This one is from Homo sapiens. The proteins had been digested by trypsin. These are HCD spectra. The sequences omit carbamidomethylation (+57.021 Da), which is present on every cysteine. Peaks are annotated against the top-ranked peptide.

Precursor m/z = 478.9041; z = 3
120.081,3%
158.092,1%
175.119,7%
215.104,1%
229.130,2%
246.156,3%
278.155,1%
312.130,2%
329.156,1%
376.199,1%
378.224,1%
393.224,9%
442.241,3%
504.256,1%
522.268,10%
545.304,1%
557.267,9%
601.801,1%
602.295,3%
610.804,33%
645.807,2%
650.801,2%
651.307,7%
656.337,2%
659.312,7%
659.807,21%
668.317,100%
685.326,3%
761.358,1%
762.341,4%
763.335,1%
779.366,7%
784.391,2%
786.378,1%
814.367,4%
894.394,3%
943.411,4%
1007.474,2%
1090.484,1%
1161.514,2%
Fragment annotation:
Imm-F: 120.08
y1-NH3+: 158.09
y1+: 175.12
b2+: 215.10
y2-NH3+: 229.13
y2+: 246.16
int. N[Deamidated]GR: 329.16
y3-NH3+: 376.20
y3+: 393.22
int. N[Deamidated]GRL: 442.24
y4-H2O+: 504.26
y4+: 522.27
y10-H2O++: 601.80
y10-NH3++: 602.30
y10++: 610.80
y5+: 651.31
b6+: 656.34
y11-H2O++: 659.31
y11-NH3++: 659.81
y11++: 668.32
y6-H2O+: 761.36
y6-NH3+: 762.34
y6+: 779.37
b7+: 784.39
y7+: 894.39
y8+: 1007.47
Proposed peptide: VN[Deamidated]GRLDQEEFAR (99%)
Molecular formula: C60H95N19O22
Precursor mass error: +0.4 ppm
Intensity explained: 87%
Backbone bonds with an ion: 10 of 11
Protein match: Calpain-13 (CAPN13, Q6MZZ7)
Protein positions: 554-565
Taxon: Homo sapiens
Neutral mass: 1433.690 Da
Residues whose order the peaks leave open: G3-R4